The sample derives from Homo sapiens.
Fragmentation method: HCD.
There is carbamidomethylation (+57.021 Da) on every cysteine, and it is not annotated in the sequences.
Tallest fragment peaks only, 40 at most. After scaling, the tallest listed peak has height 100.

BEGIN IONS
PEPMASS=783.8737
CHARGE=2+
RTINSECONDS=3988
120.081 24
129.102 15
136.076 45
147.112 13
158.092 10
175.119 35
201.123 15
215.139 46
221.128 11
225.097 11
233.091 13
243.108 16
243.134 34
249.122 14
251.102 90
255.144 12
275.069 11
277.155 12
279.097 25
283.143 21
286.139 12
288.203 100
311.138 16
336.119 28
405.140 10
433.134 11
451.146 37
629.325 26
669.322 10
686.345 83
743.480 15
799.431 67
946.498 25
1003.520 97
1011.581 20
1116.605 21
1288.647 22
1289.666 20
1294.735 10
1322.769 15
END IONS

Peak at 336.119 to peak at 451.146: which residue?
For a gap of 115.027, the match is aspartate (D), with residue mass 115.027.

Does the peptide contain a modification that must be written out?
Yes. Modification entry: deamidation on N1.

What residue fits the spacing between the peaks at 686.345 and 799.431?
Gap 113.086: leucine or isoleucine (L/I), residue mass 113.084.

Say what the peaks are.
m/z 120.081: Imm-F
m/z 136.076: Imm-Y
m/z 158.092: y1-NH3
m/z 175.119: y1
m/z 251.102: a2
m/z 279.097: b2
m/z 286.139: internal GDL
m/z 288.203: y2
m/z 336.119: b3
m/z 433.134: b4-H2O
m/z 451.146: b4
m/z 629.325: y5
m/z 669.322: y6-NH3
m/z 686.345: y6
m/z 799.431: y7
m/z 946.498: y8
m/z 1003.520: y9
m/z 1116.605: y10
m/z 1288.647: y12

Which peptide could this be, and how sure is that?
N[+0.9840]YGDLGFLGPEDLR (99%)

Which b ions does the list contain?
b2, b3 and b4.